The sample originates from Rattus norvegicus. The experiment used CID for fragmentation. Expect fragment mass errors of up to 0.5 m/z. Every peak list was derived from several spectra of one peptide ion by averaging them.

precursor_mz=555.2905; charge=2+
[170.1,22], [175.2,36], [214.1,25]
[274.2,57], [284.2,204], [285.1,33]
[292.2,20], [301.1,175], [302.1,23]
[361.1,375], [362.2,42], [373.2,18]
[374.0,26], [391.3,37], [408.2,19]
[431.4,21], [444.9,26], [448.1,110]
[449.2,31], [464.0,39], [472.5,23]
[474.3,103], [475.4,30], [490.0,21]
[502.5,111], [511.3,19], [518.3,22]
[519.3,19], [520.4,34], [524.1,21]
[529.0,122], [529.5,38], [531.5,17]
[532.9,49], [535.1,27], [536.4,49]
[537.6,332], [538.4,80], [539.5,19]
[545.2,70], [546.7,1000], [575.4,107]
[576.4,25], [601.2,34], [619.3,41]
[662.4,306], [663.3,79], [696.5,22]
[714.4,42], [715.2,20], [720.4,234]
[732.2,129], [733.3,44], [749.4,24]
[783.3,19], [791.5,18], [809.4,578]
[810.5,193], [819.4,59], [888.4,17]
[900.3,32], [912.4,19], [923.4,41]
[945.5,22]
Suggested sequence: WNFSTISVR - 0.99
Molecular formula: C51H76N14O14 | Matched intensity: 67% | Taxon: Rattus norvegicus | Order not fixed by the main ion series: none
Identified fragments: y1 175.2; y2 274.2; b2-NH3 284.2; b2 301.1; y3 361.1; y3 13C 362.2; b3 448.1; b3 13C 449.2; y4 474.3; y4 13C 475.4; precursor-H2O^2 546.7; y5 575.4; y5 13C 576.4; b5-NH3 619.3; y6 662.4; y6 13C 663.3; b6-NH3 732.2; b6-NH3 13C 733.3; b6 749.4; y7 809.4; y7 13C 810.5; b7-NH3 819.4; y8 923.4